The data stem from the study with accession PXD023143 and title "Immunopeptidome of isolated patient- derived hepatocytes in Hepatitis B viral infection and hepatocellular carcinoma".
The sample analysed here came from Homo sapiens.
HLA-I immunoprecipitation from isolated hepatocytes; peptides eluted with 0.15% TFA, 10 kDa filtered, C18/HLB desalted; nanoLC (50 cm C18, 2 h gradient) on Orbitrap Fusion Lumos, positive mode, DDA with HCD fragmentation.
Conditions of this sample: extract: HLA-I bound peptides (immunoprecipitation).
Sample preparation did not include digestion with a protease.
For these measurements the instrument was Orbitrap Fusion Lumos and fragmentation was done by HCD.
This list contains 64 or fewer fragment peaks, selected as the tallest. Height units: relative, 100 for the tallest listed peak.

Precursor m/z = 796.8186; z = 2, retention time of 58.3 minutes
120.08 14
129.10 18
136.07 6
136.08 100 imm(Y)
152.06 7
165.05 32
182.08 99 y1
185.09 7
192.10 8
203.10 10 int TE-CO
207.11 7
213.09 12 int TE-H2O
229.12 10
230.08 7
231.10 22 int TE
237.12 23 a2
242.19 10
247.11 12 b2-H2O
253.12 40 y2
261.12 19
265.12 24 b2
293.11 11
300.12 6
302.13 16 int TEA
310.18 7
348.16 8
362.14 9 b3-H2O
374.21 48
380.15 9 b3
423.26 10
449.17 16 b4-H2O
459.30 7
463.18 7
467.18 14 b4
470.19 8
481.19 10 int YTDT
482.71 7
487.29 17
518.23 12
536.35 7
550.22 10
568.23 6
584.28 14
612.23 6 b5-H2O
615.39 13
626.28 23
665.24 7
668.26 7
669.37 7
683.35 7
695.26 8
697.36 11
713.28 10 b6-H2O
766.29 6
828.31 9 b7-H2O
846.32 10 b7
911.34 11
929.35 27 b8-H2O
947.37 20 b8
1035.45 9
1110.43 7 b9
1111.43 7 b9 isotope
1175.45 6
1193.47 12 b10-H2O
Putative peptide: YTDSYTDTYTEAY
Match probability: 99%
Modified residues: none
Elemental formula: C71H93N13O29
Calculated monoisotopic mass: 1591.6202 Da
Share of listed intensity explained: 54%
Cleavages seen: 8 of 12
Protein: Protein SON (SON, P18583)
Organism: Homo sapiens
Precursor neutral mass: 1591.623 Da